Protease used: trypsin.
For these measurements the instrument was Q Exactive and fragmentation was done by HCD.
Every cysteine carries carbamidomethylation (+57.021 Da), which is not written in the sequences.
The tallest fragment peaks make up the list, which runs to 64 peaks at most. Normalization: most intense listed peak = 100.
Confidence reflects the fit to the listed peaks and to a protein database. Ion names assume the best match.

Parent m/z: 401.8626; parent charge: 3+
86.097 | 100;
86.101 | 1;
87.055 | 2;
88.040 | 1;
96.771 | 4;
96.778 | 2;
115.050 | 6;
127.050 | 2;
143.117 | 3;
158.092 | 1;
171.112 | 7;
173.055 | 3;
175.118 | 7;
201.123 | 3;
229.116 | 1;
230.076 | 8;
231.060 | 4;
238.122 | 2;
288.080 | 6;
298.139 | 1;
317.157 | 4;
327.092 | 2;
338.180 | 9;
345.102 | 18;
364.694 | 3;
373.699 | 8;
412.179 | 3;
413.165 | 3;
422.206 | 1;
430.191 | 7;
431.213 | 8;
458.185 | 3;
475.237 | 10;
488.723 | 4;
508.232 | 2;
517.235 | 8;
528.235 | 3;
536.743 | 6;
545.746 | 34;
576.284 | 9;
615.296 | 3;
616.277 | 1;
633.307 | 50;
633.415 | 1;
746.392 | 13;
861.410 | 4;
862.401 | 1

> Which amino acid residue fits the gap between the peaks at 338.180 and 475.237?
Taking the difference yields 137.057, in agreement with histidine (H), residue mass 137.059.

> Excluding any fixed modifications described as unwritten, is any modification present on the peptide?
None to report.

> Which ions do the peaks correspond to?
Imm-L/I (86.097) | internal GG-CO (87.055) | Imm-D (88.040) | internal GG (115.050) | a2 (143.117) | y1-NH3 (158.092) | b2 (171.112) | internal GD (173.055) | y1 (175.118) | internal DL-CO (201.123) | internal DL (229.116) | internal GGD (230.076) | internal DD (231.060) | y3^2+ (238.122) | internal GDD (288.080) | y5^2+ (317.157) | y2 (338.180) | internal GGDD (345.102) | y6-H2O^2+ (364.694) | y6^2+ (373.699) | y7-H2O^2+ (422.206) | a5 (430.191) | y7^2+ (431.213) | b5 (458.185) | y3 (475.237) | y8^2+ (488.723) | y9-H2O^2+ (508.232) | y9^2+ (517.235) | y10-H2O^2+ (536.743) | y10^2+ (545.746) | y4 (576.284) | y5-H2O (615.296) | y5-NH3 (616.277) | y5 (633.307) | y6 (746.392) | y7 (861.410)

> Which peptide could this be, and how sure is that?
IGGDDLGTHYR (confidence 99%)

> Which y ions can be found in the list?
y1, y2, y3, y4, y5, y6, y7, y8, y9 and y10.

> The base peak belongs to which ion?
Assignment for m/z 86.097: Imm-L/I, i.e. the immonium ion of leucine or isoleucine.